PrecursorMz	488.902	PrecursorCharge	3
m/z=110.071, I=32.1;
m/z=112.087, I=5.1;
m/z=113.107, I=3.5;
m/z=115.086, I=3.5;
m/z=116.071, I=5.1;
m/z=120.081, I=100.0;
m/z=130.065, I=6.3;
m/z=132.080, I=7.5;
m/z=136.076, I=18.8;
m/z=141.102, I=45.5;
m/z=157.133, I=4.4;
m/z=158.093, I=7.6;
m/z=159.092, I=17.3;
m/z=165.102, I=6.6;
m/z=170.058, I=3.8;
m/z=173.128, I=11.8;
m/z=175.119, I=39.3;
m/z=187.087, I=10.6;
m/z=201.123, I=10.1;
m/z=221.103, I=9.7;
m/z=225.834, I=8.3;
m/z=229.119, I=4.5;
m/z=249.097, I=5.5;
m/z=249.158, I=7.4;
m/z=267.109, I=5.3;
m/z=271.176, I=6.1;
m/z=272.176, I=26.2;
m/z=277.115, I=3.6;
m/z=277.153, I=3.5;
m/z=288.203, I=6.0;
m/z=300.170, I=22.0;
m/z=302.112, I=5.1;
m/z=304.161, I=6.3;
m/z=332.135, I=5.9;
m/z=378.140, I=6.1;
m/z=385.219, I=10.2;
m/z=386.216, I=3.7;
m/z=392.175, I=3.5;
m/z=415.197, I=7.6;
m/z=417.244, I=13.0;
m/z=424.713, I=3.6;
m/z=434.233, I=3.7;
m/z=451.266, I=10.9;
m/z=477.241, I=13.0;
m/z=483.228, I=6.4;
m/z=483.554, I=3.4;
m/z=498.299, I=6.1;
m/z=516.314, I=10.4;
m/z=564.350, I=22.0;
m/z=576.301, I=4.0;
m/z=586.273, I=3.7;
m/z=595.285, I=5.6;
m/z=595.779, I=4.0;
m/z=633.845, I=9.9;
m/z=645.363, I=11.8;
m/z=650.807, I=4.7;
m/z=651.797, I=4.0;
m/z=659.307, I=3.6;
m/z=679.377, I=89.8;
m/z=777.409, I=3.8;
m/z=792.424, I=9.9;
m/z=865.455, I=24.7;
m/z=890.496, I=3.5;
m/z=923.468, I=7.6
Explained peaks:
y1+: 175.12
y2+: 304.16
y3+: 417.24
y4+: 516.31
y6+: 792.42
y7+: 923.47
y9++: 595.29
y1-NH3+: 158.09
y4-H2O+: 498.30
y10-NH3++: 650.81
precursor-NH3+++: 483.23
imm. H: 110.07
imm. R-NH3: 112.09
imm. F: 120.08
Peptide candidates:
* FQEHMFEVLER (prob. 0.99)
Elemental formula: C66H97N17O19S | Protein match: Protein polybromo-1 (PBRM1, Q86U86) | Cleavage: one end was not made by the enzyme | Residues whose order the peaks leave open: F1-Q2, E3-H4, F6-E7

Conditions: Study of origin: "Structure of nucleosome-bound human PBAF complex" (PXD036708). In terms of species, the sample is from Homo sapiens. PBAF (expressed in Expi293F cells) mixed 1:1 with acetylated nucleosome plus ADP-BeF3, cross-linked with DSS, acetone precipitated, reduced, alkylated, trypsin digested, C18 desalted; EASY-nLC, Q Exactive DDA, pLink2 analysis. Sample details: strain: Expi293F; material: purified recombinant PBAF complex bound to acetylated nucleosome; treatment: DSS cross-linking with ADP-BeF3. The peptides come from proteins digested with trypsin. Data were collected with HCD fragmentation on Q Exactive.